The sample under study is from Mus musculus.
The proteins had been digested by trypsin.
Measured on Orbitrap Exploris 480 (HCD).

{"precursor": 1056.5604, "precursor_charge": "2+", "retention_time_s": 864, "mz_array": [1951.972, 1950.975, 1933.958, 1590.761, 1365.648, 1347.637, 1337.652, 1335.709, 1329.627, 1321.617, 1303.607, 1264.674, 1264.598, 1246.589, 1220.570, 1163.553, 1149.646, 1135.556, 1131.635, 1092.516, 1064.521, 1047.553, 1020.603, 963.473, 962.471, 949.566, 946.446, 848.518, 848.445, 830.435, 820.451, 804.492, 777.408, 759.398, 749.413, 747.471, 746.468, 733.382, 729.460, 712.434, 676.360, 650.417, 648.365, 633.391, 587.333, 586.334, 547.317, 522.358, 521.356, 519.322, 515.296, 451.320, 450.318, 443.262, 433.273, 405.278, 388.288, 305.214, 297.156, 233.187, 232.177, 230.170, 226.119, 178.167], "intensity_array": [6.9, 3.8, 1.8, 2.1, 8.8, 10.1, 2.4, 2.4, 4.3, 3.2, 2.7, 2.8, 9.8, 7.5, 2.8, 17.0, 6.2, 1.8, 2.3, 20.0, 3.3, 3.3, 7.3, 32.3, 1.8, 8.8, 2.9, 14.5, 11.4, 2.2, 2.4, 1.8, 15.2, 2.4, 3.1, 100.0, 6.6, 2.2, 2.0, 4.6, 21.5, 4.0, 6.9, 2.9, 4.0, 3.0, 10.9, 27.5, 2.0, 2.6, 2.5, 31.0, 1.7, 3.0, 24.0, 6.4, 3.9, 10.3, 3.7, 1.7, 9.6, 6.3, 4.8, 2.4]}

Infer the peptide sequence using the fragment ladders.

With m/z 1056.5604 and charge 2+, the precursor has a neutral mass of 2111.106 Da.

Here is the y series, read from the C-terminus and starting from water plus a proton (19.018):
y1 451.320: +432.302 = K(+304.21)
y2 522.358: +71.038 = A
y3 650.417: +128.059 = Q
y4 747.471: +97.054 = P
y5 848.518: +101.047 = T
y6 949.566: +101.048 = T
y7 1020.603: +71.037 = A
y8 1149.646: +129.043 = E
y9 1264.674: +115.028 = D
y10 1335.709: +71.035 = A
Delta mass, final y ion to intact peptide (MH+): 776.40 = an unread stretch

b series, read from the N-terminus, beginning at a proton (1.007):
b1 433.273: +432.266 = Q with the terminal +304.21
b2 547.317: +114.044 = N
b3 676.360: +129.043 = E
b4 777.408: +101.048 = T
b5 848.445: +71.037 = A
b6 963.473: +115.028 = D
b7 1092.516: +129.043 = E
b8 1163.553: +71.037 = A
b9 1264.598: +101.045 = T
b10 1365.648: +101.050 = T
b12 1590.761: +225.113 = maybe P + Q; order not shown
Whole peptide (MH+, less water) minus the last b ion: 503.34 = maybe A + K(+304.21); order not shown

[TMTpro]-QNETADEATTPQAK[TMTpro] matches; calculated mass 2111.099 Da.

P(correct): 0.99
Interpreted peaks: 226.119 -> int(PQ); 297.156 -> int(PQA); 305.214 -> cleaved tag; 405.278 -> a1; 433.273 -> b1; 451.320 -> y1; 519.322 -> a2; 522.358 -> y2; 547.317 -> b2; 633.391 -> y3-NH3; 648.365 -> a3; 650.417 -> y3; 676.360 -> b3; 729.460 -> y4-H2O; 747.471 -> y4; 749.413 -> a4; 759.398 -> b4-H2O; 777.408 -> b4; 820.451 -> a5; 830.435 -> b5-H2O; 848.445 -> b5; 848.518 -> y5; 946.446 -> b6-NH3; 949.566 -> y6; 963.473 -> b6; 1020.603 -> y7; 1047.553 -> prec-H2O(2+); 1064.521 -> a7; 1092.516 -> b7; 1131.635 -> y8-H2O; 1135.556 -> a8; 1149.646 -> y8; 1163.553 -> b8; 1246.589 -> b9-H2O; 1264.598 -> b9; 1264.674 -> y9; 1335.709 -> y10; 1337.652 -> a10; 1347.637 -> b10-H2O; 1365.648 -> b10; 1590.761 -> b12